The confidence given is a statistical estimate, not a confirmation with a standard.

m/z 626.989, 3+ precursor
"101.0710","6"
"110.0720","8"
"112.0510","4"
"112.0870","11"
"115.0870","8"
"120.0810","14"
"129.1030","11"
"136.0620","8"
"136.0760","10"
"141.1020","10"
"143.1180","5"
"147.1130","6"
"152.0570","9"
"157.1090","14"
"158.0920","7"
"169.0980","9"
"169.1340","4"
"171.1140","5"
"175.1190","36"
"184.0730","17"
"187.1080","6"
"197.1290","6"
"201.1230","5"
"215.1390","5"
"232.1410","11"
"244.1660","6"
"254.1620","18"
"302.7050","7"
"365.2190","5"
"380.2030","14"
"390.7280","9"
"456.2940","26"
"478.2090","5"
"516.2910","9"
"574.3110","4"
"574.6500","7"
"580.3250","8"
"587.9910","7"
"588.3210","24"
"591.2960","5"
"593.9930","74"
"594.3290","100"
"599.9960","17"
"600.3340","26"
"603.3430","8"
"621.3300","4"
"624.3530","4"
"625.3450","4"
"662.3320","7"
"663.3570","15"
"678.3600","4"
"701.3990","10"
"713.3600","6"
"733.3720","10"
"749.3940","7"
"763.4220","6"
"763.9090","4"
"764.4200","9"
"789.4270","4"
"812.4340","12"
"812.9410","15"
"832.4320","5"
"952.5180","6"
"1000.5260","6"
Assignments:
175.1190 y1+
516.2910 y4+
663.3570 y5+
764.4200 y6+
789.4270 b8+
1000.5260 b10+
157.1090 y1-H2O+
158.0920 y1-NH3+
254.1620 y2-H2O+
112.0870 imm R-NH3
120.0810 imm F
Plausible peptides:
1) TTTASTLLPNDTFPFPR | probable, 90%
Chemical formula: C85H131N21O27 | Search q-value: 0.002 | Source protein: ESCRT-II complex subunit VPS25 (NCU03898, F5HID6) | Protein positions: 21-37 | Measured neutral mass: 1877.945 Da

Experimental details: Organism: Neurospora crassa. Proteins were proteolysed with trypsin. Tandem mass spectra were obtained on Q Exactive.